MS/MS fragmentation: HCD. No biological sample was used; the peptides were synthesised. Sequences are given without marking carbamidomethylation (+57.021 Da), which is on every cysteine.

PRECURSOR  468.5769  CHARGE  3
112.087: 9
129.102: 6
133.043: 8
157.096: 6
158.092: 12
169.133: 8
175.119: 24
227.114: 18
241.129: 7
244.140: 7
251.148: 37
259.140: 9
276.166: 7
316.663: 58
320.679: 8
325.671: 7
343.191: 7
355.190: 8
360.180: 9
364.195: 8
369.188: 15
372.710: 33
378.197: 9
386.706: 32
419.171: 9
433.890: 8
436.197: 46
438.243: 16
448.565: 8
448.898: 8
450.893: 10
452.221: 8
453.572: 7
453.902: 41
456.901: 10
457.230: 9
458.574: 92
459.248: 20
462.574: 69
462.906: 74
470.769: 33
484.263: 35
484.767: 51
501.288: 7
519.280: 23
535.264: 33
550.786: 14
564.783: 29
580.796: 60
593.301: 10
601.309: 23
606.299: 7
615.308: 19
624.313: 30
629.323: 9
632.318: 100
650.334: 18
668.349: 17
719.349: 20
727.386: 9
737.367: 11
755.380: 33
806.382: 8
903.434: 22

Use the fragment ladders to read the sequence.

The precursor appears at m/z 468.5769 with charge 3+; its neutral mass is 1402.709 Da.

Start at 19.018 (water plus a proton) and follow the y series from the C-terminus:
y1 175.119: +156.101 = R
y2 276.166: +101.047 = T
y3 436.197: +160.031 = C(+57.02)
y4 535.264: +99.067 = V
y5 632.318: +97.054 = P
y6 719.349: +87.031 = S
y7 806.382: +87.033 = S
y8 903.434: +97.052 = P
Intact peptide (MH+) less the final y ion: 500.28 = a gap of unknown composition

The b series is read from the N-terminus and starts from a proton (1.007):
b2 244.140: +243.133 = a gap, perhaps D + K, or R + S
b4 501.288: +257.148 = a gap, perhaps E + K, or R + T

From these steps alone: <243.133><257.148>PSSPVCTR.

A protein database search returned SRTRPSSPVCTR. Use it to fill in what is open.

- SR: calculated 243.133, observed 243.133
- TR: calculated 257.149, observed 257.148
Calculated mass 1402.710 Da; observed 1402.709 Da.

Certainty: 99%
Fragment assignments: y1 = 175.119, y2 = 276.166, y3 = 436.197, y4 = 535.264, y5 = 632.318, y5++ = 316.663, y6 = 719.349, y6++ = 360.180, y7 = 806.382, y8 = 903.434, y8++ = 452.221, y10++ = 580.796, b2 = 244.140, b4 = 501.288, b4++ = 251.148, b6++ = 343.191, b7++ = 386.706, b9++ = 484.767, b10++ = 564.783, b11++ = 615.308, y1-NH3 = 158.092, y2-NH3 = 259.140, y3-NH3 = 419.171, y11-NH3++ = 650.334, b2-NH3 = 227.114, b4-NH3 = 484.263, b6-NH3 = 668.349, b7-NH3 = 755.380, b7-NH3++ = 378.197, b11-H2O++ = 606.299, precursor-H2O+++ = 462.574, precursor-NH3+++ = 462.906, immonium R-NH3 = 112.087, immonium C(cam) = 133.043